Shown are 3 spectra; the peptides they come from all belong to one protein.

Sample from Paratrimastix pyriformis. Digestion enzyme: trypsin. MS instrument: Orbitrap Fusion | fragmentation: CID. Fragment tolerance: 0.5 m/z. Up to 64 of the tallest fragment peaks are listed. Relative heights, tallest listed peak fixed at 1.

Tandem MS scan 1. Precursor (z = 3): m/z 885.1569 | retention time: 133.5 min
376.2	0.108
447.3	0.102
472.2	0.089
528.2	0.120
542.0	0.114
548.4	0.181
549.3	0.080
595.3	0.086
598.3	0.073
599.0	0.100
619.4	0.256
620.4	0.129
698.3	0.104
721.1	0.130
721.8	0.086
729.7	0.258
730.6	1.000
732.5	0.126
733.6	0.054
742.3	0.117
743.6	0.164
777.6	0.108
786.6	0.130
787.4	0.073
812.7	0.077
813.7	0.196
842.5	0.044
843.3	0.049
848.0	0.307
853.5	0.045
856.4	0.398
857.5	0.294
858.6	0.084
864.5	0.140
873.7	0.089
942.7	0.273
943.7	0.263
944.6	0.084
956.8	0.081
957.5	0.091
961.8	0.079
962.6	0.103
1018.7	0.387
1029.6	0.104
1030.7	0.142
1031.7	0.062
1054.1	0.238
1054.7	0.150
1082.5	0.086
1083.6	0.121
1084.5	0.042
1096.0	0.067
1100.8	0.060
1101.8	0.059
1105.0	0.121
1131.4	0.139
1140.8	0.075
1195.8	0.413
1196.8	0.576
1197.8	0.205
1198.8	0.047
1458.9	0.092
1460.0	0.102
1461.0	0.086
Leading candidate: (+229.16)-LHDFPGWLPNM(+15.99)ASPLLATAK(+229.16)
Reliability: 99%
Lower-ranked matches: -
Ions assigned: b8 at 1195.8 | b13++ at 856.4 | y7 at 942.7 | y4 at 619.4 | b17++ at 1054.1 | y3 at 548.4 | y12-H2O++ at 721.1 | y13++ at 786.6 | y4 isotope at 620.4 | y5 at 732.5 | b4 at 742.3 | b7++ at 542.0 | y1 at 376.2 | b11++ or y13-H2O++ at 777.6 | y8 at 1029.6 | y2 at 447.3 | y12 isotope at 1460.0 | y12 at 1458.9 | b7 at 1082.5 | b3 at 595.3 | y16++ at 956.8 | y3 isotope at 549.3 | b15++ at 961.8 | b8++ at 598.3 | y9 at 1100.8 | y5 isotope at 733.6

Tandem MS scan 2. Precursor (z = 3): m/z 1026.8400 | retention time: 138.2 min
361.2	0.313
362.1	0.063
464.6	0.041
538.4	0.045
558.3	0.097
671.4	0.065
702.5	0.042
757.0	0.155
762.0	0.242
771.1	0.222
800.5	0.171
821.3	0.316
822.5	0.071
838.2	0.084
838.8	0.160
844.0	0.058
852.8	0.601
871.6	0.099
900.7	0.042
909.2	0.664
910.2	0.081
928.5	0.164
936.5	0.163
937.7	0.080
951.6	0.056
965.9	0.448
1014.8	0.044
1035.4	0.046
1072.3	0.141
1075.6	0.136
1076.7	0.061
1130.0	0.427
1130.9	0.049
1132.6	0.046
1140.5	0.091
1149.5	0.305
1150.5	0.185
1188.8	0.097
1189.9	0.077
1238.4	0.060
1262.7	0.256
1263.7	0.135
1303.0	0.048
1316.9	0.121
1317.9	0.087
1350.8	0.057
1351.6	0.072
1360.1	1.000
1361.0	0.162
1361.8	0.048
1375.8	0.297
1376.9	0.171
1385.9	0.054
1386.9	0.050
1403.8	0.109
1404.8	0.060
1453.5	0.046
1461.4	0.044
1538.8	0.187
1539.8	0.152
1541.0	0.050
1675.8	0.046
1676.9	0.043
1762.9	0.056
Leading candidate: (+229.16)-GAAEIEAGFLQSHYLINVDSEEDWR
Reliability: 99%
Lower-ranked matches: -
Ions assigned: b23++ at 1360.1 | b15++ at 909.2 | b14++ at 852.8 | b16++ at 965.9 | b19++ at 1130.0 | y6 at 821.3 | y2 at 361.2 | y9 at 1149.5 | y11 at 1375.8 | y10 at 1262.7 | b13-H2O++ at 762.0 | b13++ at 771.1 | y12 at 1538.8 | y9 isotope at 1150.5 | y11 isotope at 1376.9 | b6 at 800.5 | b8 at 928.5 | y7 at 936.5 | y13++ at 838.8 | y12 isotope at 1539.8 | b18++ at 1072.3 | b9 at 1075.6 | y10 isotope at 1263.7 | y22-H2O++ or b11 at 1316.9 | b12 at 1403.8 | b7 at 871.6 | b10 at 1188.8 | b4 at 558.3 | y19++ at 1140.5 | y7 isotope at 937.7 | b10 isotope at 1189.9 | y6 isotope at 822.5 | b5 at 671.4 | y2 isotope at 362.1 | b9 isotope at 1076.7 | b12 isotope at 1404.8 | b23-H2O++ at 1350.8 | y14 at 1762.9 | y8 at 1035.4 | y13 at 1675.8 | y13 isotope at 1676.9 | b12++ at 702.5

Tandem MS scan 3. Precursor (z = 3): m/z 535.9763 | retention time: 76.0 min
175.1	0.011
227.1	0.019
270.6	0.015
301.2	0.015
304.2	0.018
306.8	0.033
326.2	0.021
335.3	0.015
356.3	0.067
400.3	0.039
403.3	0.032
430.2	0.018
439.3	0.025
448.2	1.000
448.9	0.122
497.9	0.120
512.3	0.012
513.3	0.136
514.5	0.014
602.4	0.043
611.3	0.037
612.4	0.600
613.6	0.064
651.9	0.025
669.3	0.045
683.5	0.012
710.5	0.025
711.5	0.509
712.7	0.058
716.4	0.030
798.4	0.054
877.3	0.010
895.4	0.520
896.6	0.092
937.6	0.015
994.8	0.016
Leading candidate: (+229.16)-AVIVVPEEHVER
Reliability: 99%
Lower-ranked matches: -
Ions assigned: y7++ at 448.2 | b4 at 612.4 | y7 at 895.4 | b5 at 711.5 | b3 at 513.3 | y8++ at 497.9 | y7 isotope at 896.6 | b5++ at 356.3 | b4 isotope at 613.6 | y6 at 798.4 | y5 at 669.3 | b9++ at 602.4 | b2 at 400.3 | b4++ at 306.8 | y3 at 403.3 | b11++ at 716.4 | b10++ at 651.9 | y7-H2O++ at 439.3 | b1 at 301.2 | b7 at 937.6 | b3 isotope at 514.5 | y1 at 175.1

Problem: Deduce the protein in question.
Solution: Aminoacyl-histidine dipeptidase (PAPYR_4967, A0ABQ8UIW2).

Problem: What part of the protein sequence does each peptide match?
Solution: GAAEIEAGFLQSHYLINVDSEEDWR (159-183), AVIVVPEEHVER (272-283), LHDFPGWLPNMASPLLATAK (407-426).

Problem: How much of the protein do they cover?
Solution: The sequence coverage is 57 of 497 residues, equal to 11%.